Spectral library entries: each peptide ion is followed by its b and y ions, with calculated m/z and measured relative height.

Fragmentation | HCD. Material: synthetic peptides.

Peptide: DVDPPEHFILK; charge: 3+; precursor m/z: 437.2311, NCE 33
[883.504,100] [y7]  [490.782,73] [y8++]  [147.113,65] [y1]  [215.103,51] [b2]  [442.255,46] [y7++]
[260.197,40] [y2]  [657.408,28] [y5]  [520.349,21] [y4]  [786.451,17] [y6]  [373.281,14] [y3]

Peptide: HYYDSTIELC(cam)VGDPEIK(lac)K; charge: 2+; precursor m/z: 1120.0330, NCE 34
[686.408,100] [y5]  [301.130,80] [b2]  [347.229,77] [y2]  [460.313,26] [y3]  [1009.426,24] [b8]
[579.220,23] [b4]  [1122.510,14] [b9]  [880.384,12] [b7]  [858.457,12] [y7]  [464.193,10] [b3]
[767.299,10] [b6]  [147.113,7] [y1]  [666.252,6] [b5]  [957.525,6] [y8]  [1438.631,5] [b12]
[589.356,5] [y4]  [801.435,4] [y6]

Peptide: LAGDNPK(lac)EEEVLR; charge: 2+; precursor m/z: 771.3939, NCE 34
[175.119,100] [y1]  [471.220,17] [b5]  [1071.568,16] [y8]  [387.271,8] [y3]  [185.128,6] [b2]
[568.273,6] [b6]  [357.177,6] [b4]  [242.150,6] [b3]

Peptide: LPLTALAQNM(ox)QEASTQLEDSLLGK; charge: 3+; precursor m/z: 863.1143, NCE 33
[204.134,100] [y2]  [874.488,94] [y8]  [1261.663,92] [y12]  [1190.626,88] [y11]  [609.397,77] [b6]
[496.313,77] [b5]  [1103.594,76] [y10]  [761.404,76] [y7]  [211.144,62] [b2]  [317.218,60] [y3]
[147.113,56] [y1]  [680.434,55] [b7]  [517.334,52] [y5]  [632.361,52] [y6]  [808.493,51] [b8]
[1002.547,45] [y9]  [922.536,44] [b9]  [1069.571,30] [b10]  [1390.706,27] [y13]  [324.228,25] [b3]
[425.276,22] [b4]  [430.302,20] [y4]  [1397.709,12] [b13]

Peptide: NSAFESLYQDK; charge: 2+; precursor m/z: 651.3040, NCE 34
[202.082,100] [b2]  [1029.489,94] [y8]  [753.378,82] [y6]  [882.420,72] [y7]  [1100.526,70] [y9]
[553.262,69] [y4]  [273.119,64] [b3]  [390.198,35] [y3]  [262.140,31] [y2]  [147.113,26] [y1]
[666.346,25] [y5]  [1187.558,6] [y10]  [420.188,6] [b4]  [549.230,2] [b5]  [594.283,2] [y10++]
[515.248,1] [y8++]  [636.262,1] [b6]